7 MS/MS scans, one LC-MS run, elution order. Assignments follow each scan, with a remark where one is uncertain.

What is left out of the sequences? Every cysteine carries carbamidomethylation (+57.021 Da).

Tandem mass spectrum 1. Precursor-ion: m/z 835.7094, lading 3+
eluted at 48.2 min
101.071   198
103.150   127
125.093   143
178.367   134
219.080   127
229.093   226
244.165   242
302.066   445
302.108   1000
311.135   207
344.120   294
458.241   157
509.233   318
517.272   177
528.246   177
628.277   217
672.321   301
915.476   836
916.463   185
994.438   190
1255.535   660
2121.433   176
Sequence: AM(+15.99)TDAHSLASETDDQPSTLGTDPK with an M+1 precursor (confidence 60%)
Matched peaks: [(101.071, "imm. Q"), (219.080, "b2"), (244.165, "y2"), (458.241, "y9^2+"), (915.476, "y9"), (994.438, "b19^2+")]

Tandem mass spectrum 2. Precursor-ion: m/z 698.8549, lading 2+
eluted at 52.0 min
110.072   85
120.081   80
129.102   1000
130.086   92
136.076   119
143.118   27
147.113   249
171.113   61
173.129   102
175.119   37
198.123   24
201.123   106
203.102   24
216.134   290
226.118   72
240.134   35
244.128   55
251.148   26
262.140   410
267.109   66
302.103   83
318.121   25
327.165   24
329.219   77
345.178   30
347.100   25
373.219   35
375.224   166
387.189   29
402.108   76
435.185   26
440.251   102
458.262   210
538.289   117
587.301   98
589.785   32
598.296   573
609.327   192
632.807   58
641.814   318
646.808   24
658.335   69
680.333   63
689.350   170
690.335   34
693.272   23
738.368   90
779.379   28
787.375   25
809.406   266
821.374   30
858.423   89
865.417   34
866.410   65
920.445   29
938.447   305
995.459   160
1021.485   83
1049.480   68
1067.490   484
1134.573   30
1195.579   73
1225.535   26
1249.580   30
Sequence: LSKEEAEAYIDK with an M+1 precursor (confidence 99%)
Matched peaks: [(129.102, "y1-H2O"), (130.086, "y1-NH3"), (136.076, "imm. Y"), (147.113, "y1"), (173.129, "a2"), (198.123, "int SK-H2O"), (201.123, "b2"), (216.134, "int SK"), (244.128, "y2-H2O"), (262.140, "y2"), (327.165, "int SKE-H2O"), (329.219, "b3"), (345.178, "int SKE"), (375.224, "y3"), (387.189, "int KEE"), (435.185, "int AEAY"), (440.251, "b4-H2O"), (458.262, "b4"), (538.289, "y4"), (587.301, "b5"), (589.785, "y10-NH3^2+"), (598.296, "y10^2+"), (609.327, "y5"), (632.807, "y11-H2O^2+"), (641.814, "y11^2+"), (658.335, "b6"), (689.350, "precursor-H2O^2+"), (738.368, "y6"), (787.375, "b7"), (809.406, "y7"), (858.423, "b8"), (920.445, "y8-H2O"), (938.447, "y8"), (1021.485, "b9"), (1049.480, "y9-H2O"), (1067.490, "y9"), (1134.573, "b10"), (1195.579, "y10")]

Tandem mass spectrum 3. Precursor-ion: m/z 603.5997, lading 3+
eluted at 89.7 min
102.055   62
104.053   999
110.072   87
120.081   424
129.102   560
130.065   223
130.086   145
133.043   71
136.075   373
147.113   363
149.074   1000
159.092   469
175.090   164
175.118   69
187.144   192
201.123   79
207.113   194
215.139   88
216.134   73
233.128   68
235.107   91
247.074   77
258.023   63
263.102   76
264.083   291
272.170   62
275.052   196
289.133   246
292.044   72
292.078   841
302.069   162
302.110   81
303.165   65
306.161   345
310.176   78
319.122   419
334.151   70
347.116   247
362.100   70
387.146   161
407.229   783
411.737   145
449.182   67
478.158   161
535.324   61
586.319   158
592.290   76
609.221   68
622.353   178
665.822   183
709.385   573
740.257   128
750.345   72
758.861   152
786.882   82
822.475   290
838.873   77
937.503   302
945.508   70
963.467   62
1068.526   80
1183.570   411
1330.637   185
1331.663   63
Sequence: MCWFDMDLSSKPYK with an M+1 precursor (confidence 99%)
Matched peaks: [(104.053, "imm. M"), (120.081, "imm. F"), (129.102, "y1-H2O"), (130.086, "y1-NH3"), (133.043, "imm. C(cam)"), (136.075, "imm. Y"), (147.113, "y1"), (159.092, "imm. W"), (201.123, "int LS"), (216.134, "int SK"), (235.107, "int FD-CO"), (247.074, "int DM"), (263.102, "int FD"), (264.083, "a2"), (292.078, "b2"), (303.165, "y5-NH3^2+"), (310.176, "y2"), (319.122, "int CW-CO"), (347.116, "int CW"), (362.100, "int DMD"), (407.229, "y3"), (411.737, "y7^2+"), (449.182, "int WFD"), (478.158, "b3"), (535.324, "y4"), (592.290, "y10^2+"), (622.353, "y5"), (665.822, "y11^2+"), (709.385, "y6"), (740.257, "b5"), (750.345, "y12-NH3^2+"), (758.861, "y12^2+"), (822.475, "y7"), (838.873, "y13^2+"), (937.503, "y8"), (1068.526, "y9"), (1183.570, "y10"), (1330.637, "y11")]

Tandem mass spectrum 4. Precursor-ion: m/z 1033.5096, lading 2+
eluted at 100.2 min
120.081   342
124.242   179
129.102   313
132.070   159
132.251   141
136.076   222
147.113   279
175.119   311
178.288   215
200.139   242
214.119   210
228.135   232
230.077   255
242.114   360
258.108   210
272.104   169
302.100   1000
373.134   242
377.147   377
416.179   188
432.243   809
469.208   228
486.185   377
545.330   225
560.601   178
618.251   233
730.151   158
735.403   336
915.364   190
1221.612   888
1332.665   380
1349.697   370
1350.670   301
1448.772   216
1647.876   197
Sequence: MSAEGAAVQGSGWVW(+3.99)LGLDK (confidence 40%)
Matched peaks: [(129.102, "y1-H2O"), (147.113, "y1"), (258.108, "int AEG"), (272.104, "b3-H2O"), (432.243, "y4"), (545.330, "y5"), (618.251, "b7"), (735.403, "y6"), (1221.612, "y11"), (1332.665, "y12-NH3"), (1349.697, "y12"), (1448.772, "y13"), (1647.876, "y16")]

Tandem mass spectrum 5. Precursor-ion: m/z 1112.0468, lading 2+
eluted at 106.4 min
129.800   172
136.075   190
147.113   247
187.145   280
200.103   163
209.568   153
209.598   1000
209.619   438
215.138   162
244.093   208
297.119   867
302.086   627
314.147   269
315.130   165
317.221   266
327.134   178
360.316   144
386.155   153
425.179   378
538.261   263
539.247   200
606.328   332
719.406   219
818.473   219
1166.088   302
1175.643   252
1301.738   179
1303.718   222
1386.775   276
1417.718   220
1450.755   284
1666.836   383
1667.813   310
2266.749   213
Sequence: ENAQLSEFQEDLVIM(+15.99)AAGLK with an M+1 precursor (confidence 90%)
Matched peaks: [(147.113, "y1"), (200.103, "int AQ"), (244.093, "b2"), (297.119, "b3-H2O"), (314.147, "int NAQ"), (315.130, "b3"), (317.221, "y3"), (425.179, "b4-H2O"), (538.261, "b5-H2O"), (539.247, "b5-NH3"), (606.328, "y6"), (719.406, "y7"), (818.473, "y8"), (1175.643, "y11"), (1303.718, "y12"), (1450.755, "y13"), (1666.836, "y15")]

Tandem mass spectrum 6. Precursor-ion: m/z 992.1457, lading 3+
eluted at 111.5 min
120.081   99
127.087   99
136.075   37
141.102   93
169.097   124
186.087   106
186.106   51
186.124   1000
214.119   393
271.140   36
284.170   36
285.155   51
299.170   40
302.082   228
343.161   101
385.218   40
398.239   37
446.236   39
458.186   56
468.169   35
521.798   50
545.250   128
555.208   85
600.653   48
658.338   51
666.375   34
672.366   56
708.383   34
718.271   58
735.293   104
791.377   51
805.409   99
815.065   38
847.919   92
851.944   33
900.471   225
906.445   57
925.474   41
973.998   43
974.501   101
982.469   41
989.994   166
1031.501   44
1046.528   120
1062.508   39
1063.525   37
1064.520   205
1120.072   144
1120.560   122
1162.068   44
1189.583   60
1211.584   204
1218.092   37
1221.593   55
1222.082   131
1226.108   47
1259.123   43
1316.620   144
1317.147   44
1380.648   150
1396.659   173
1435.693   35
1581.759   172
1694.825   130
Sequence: NVEDNYFLGQVLGQGQFGTTFLCTHK with an M+1 precursor (confidence 99%)
Matched peaks: [(120.081, "imm. F"), (136.075, "imm. Y"), (186.087, "int GQ"), (186.124, "a2"), (214.119, "b2"), (284.170, "y2"), (285.155, "int GQV"), (299.170, "int LGQ"), (343.161, "b3"), (385.218, "y3"), (398.239, "int LGQV"), (446.236, "int FLGQ"), (458.186, "b4"), (545.250, "y4"), (555.208, "b5-NH3"), (658.338, "y5"), (718.271, "b6-NH3"), (735.293, "b6"), (791.377, "y14^2+"), (805.409, "y6"), (847.919, "y15^2+"), (906.445, "y7"), (989.994, "y18^2+"), (1046.528, "y19^2+"), (1064.520, "y9"), (1120.072, "y20^2+"), (1211.584, "y10"), (1380.648, "y24^2+"), (1396.659, "y12"), (1581.759, "y14"), (1694.825, "y15")]

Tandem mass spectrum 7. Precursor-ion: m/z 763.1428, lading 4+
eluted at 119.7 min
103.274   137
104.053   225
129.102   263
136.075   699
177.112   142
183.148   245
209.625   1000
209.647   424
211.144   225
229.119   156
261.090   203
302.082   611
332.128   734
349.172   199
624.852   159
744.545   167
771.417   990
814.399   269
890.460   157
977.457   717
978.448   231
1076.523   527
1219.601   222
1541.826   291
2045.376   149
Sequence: KLPSDASDYVMEAVPLLTNLLQYHDSK with an M+2 precursor (confidence 60%)
Matched peaks: [(104.053, "imm. M"), (129.102, "y1-H2O"), (136.075, "imm. Y"), (183.148, "int LP-CO"), (211.144, "int LP"), (261.090, "int ME"), (332.128, "int MEA"), (349.172, "y3"), (771.417, "y13^2+"), (814.399, "b8"), (977.457, "b9"), (1076.523, "b10"), (1541.826, "y13")]

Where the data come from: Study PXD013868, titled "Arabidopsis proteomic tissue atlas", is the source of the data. Biological source: Arabidopsis thaliana. The sample: strain: Columbia-0; genotype: wild type. Digestion: trypsin. Mass spectrometer: Q Exactive HF. Fragmentation method: HCD.